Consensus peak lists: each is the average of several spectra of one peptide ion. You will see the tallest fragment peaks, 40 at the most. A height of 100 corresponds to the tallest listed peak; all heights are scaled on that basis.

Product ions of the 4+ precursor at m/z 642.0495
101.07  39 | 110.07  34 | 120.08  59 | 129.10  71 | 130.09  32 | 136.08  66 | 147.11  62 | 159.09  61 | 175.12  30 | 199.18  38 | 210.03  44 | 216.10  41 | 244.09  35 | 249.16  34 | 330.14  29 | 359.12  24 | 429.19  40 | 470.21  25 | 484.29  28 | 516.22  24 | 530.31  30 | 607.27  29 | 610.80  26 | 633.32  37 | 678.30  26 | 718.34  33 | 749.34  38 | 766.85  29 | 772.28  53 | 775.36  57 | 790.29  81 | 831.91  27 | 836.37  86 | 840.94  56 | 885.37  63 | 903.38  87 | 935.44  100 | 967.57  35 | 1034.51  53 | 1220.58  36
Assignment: GSHFC(+57.02)GGSLINSQWVVSAAHC(+57.02)YK (confidence 0.99)
Modified residues: carbamidomethylation on C5 and carbamidomethylation on C21 | Elemental formula: C112H165N33O33S2 | Residues whose order the peaks leave open: G1-F4, C5-S8, S12-Q13, C21-Y22
Explained peaks:
- y1 +K, 147.11
- y3 +C(+57.02)Y, 470.21
- y4 +H, 607.27
- y5 +A, 678.30
- y6 +A, 749.34
- y7 +S, 836.37
- y8 +V, 935.44
- y9 +V, 1034.51
- y10 +W, 1220.58
- y10++, 610.80
- y12++ +SQ, 718.34
- y13++ +N, 775.36
- y14++ +I, 831.91
- b4, 429.19
- b8, 790.29
- b9 +L, 903.38
- y1-H2O, 129.10
- y1-NH3, 130.09
- y13-NH3++, 766.85
- b8-H2O, 772.28
- b9-H2O, 885.37
- internal SQ, 216.10
- internal NSQ, 330.14
- internal NSQW, 516.22
- immonium Q, 101.07
- immonium H, 110.07
- immonium F, 120.08
- immonium Y, 136.08
- immonium W, 159.09

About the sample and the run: Origin (species): Escherichia coli. Fragmentation mode: HCD.